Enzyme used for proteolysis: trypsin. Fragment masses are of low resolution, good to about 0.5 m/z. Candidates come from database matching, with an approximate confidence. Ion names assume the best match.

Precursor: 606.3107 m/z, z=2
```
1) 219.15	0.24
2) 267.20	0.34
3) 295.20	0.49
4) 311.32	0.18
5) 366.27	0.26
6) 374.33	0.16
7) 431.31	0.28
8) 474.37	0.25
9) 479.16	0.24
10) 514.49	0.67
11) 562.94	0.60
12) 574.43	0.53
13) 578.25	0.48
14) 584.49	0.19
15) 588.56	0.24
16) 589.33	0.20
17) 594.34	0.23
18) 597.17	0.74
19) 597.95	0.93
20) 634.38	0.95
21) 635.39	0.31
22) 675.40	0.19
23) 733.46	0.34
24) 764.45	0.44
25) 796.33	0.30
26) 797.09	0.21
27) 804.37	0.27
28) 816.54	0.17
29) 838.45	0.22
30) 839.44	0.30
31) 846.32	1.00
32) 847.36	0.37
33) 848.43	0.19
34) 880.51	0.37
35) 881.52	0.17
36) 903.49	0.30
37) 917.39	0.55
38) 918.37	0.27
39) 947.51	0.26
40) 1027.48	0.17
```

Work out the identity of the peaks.
y5 634.38, y6 733.46, y7 880.51, y8 1027.48, y8^2 514.49, y9^2 562.94, b4 479.16, b5 578.25, b6 675.40, parent-H2O^2 597.17, y5 13C 635.39, y7 13C 881.52

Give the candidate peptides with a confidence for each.
SPM(ox)FVPNIYK
Reliability: 99%
Next best: nothing close

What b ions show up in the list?
b4, b5 and b6.

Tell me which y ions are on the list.
y5, y6, y7, y8 and y9.

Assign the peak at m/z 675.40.
m/z 675.40 is b6: the first 6 residues (SPMFVP), charge 1+.